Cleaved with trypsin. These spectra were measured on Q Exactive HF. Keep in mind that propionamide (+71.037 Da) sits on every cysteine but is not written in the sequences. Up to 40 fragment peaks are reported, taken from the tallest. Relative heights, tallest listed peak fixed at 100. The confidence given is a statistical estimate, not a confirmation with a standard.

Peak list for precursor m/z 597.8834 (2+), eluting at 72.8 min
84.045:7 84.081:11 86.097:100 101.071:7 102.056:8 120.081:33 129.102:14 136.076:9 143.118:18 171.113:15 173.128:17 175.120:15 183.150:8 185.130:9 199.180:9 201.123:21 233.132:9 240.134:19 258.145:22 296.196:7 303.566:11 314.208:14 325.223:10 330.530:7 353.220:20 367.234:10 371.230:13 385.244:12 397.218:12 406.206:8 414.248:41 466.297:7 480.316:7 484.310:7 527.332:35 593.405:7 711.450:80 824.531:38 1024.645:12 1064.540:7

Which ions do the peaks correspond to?
175.120 -> y1 +R, 414.248 -> y4 +PAA, 527.332 -> y5 +L, 711.450 -> y7 +LA, 824.531 -> y8 +L, 1024.645 -> y10 +SL, 171.113 -> b2 +AV, 258.145 -> b3 +S, 371.230 -> b4 +L, 484.310 -> b5 +L, 397.218 -> y4-17, 240.134 -> b3-18, 353.220 -> b4-18, 466.297 -> b5-18, 143.118 -> a2, 173.128 -> internal-SL-28, 185.130 -> internal-LA, 201.123 -> internal-SL, 296.196 -> internal-SLL-18, 314.208 -> internal-SLL, 86.097 -> Imm-L/I

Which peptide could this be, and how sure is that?
AVSLLLALPAAR
Confidence in the match: 99%

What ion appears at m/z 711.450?
m/z 711.450 is identified as y7, representing the last 7 residues (LALPAAR), charge 1+.

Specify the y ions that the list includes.
y1, y4, y5, y7, y8 and y10.